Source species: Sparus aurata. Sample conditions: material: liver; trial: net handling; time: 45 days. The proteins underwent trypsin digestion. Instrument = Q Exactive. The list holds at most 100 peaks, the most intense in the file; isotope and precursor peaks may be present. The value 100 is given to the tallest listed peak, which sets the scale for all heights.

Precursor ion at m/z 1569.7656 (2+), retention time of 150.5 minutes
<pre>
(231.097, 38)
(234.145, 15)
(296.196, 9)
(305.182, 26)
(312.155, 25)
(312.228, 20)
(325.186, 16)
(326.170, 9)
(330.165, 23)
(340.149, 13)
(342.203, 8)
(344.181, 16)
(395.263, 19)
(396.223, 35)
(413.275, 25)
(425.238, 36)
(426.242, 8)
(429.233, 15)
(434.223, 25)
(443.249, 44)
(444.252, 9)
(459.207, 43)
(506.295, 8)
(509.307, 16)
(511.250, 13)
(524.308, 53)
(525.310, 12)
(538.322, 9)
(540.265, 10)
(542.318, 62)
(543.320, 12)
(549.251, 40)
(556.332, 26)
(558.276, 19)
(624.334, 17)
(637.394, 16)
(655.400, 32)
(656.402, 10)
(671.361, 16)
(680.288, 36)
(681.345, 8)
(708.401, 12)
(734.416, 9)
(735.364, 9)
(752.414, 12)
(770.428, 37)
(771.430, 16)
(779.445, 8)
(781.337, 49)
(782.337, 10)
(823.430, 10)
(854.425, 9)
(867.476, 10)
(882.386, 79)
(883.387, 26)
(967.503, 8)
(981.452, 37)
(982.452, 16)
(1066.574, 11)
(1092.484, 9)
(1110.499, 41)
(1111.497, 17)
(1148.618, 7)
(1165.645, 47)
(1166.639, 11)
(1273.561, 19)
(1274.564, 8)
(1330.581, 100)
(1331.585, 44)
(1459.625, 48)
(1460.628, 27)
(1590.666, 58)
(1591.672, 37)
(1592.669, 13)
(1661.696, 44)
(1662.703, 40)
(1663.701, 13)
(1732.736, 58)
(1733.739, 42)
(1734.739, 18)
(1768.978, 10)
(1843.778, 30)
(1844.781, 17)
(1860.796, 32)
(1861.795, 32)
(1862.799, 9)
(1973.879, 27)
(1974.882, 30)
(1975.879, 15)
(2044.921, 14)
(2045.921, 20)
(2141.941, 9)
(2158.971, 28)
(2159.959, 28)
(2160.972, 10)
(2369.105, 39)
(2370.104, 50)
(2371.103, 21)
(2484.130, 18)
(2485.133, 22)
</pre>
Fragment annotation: 231.097 int(TE), 234.145 y2, 305.182 y3, 312.155 int(VTE-H2O), 312.228 b3, 325.186 int(PIN), 326.170 int(IDP), 330.165 int(VTE), 344.181 int(TEI), 395.263 b4-H2O, 396.223 int(PINA), 413.275 b4, 434.223 y4, 443.249 int(IVTE), 444.252 int(IVTE) iso1, 459.207 int(TEID), 509.307 int(PINAL), 524.308 b5-H2O, 525.310 b5-H2O iso1, 542.318 b5, 543.320 b5 iso1, 549.251 y5, 637.394 b6-H2O, 655.400 b6, 656.402 b6 iso1, 680.288 y6, 752.414 b7-H2O, 770.428 b7, 771.430 b7 iso1, 781.337 y7, 782.337 y7 iso1, 867.476 b8, 882.386 y8, 883.387 y8 iso1, 981.452 y9, 982.452 y9 iso1, 1092.484 y10-H2O, 1110.499 y10, 1111.497 y10 iso1, 1148.618 b11-NH3, 1165.645 b11, 1166.639 b11 iso1, 1273.561 y11, 1274.564 y11 iso1, 1330.581 y12, 1331.585 y12 iso1, 1459.625 y13, 1460.628 y13 iso1, 1590.666 y14, 1591.672 y14 iso1, 1592.669 y14 iso2, 1661.696 y15, 1662.703 y15 iso1, 1663.701 y15 iso2, 1732.736 y16, 1733.739 y16 iso1, 1734.739 y16 iso2, 1843.778 y17-NH3, 1844.781 y17-NH3 iso1, 1860.796 y17, 1861.795 y17 iso1, 1862.799 y17 iso2, 1973.879 y18, 1974.882 y18 iso1, 1975.879 y18 iso2, 2044.921 y19, 2045.921 y19 iso1, 2141.941 y20-NH3, 2158.971 y20, 2159.959 y20 iso1, 2160.972 y20 iso2, 2369.105 y22, 2370.104 y22 iso1, 2371.103 y22 iso2, 2484.130 y23, 2485.133 y23 iso1
Leading candidate: VIVTEIDPINALQAAMEGYEVTTMDEASK - 0.99
Modifications: none | Calculated monoisotopic mass: 3137.5148 Da | Precursor error: +0.6 ppm | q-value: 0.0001 | Protein match: adenosylhomocysteinase (AHCY, A0A671US62) | Observed mass: 3137.517 Da | Order not shown by the fragments: V1-V3, S28-K29